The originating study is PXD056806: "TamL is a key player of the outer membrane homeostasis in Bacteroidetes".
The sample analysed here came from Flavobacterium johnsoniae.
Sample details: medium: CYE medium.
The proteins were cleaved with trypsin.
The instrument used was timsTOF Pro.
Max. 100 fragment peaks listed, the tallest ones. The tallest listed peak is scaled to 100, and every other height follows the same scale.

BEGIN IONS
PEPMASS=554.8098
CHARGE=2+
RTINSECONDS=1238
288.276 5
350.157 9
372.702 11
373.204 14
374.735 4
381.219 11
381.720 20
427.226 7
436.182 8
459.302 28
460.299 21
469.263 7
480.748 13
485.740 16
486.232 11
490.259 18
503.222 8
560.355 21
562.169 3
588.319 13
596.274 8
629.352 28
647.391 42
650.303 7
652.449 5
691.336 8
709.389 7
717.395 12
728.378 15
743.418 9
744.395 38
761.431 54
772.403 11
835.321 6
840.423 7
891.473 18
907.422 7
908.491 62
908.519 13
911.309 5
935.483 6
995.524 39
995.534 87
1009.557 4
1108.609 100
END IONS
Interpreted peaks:
y4 459.30
y5 +T 560.36
y6 +S 647.39
y7 +N 761.43
y7++ 381.22
y8 +F 908.49
y9 +S 995.52
b6 650.30
y7-H2O 743.42
y7-NH3 744.40
y7-NH3++ 372.70
y8-NH3 891.47
p 1108.61
internal SFNS 436.18
Peptide: ISFNSTGKVR
Confidence: 99%
Molecular formula: C48H81N15O15 | Monoisotopic mass: 1107.6037 Da | Mass error: +1.3 ppm | Explained intensity: 53% | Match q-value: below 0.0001 | Protein match: TonB-dependent Receptor Plug Domain (SAMN05444388_10978, A0A1M5S0F2) | Position in protein: 568-577 | Precursor neutral mass: 1107.605 Da